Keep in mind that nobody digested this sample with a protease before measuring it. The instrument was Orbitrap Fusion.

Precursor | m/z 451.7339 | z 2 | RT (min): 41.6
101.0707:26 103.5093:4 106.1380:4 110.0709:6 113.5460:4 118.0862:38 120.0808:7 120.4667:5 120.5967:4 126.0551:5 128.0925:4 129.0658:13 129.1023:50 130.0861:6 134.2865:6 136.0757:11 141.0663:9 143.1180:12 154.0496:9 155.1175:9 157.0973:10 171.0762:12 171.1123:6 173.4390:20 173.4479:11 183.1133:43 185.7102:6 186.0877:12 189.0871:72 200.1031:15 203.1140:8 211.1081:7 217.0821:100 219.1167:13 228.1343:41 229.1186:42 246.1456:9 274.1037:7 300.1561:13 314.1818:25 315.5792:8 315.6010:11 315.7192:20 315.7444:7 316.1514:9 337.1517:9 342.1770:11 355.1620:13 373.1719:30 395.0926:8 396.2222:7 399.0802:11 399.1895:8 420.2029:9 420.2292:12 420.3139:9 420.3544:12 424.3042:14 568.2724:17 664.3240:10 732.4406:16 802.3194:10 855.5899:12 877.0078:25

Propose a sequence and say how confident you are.
- SEVGVGGAQV: 0.99

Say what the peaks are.
Imm-Q at 101.0707, y1 at 118.0862, int GGA at 186.0877, a2 at 189.0871, b2 at 217.0821, y2-H2O at 228.1343, y2-NH3 at 229.1186, y2 at 246.1456, y3-NH3 at 300.1561, b3 at 316.1514, b4-H2O at 355.1620, b4 at 373.1719, b7-H2O at 568.2724

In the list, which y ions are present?
y1 and y2.

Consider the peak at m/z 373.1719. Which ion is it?
m/z 373.1719: b4, the first 4 residues (SEVG), charge 1+.

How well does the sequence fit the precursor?
Theoretical m/z = 451.7325, thus error = +3.0 ppm.

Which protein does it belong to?
Cullin-3 (CUL3, Q13618), residues 573 to 582.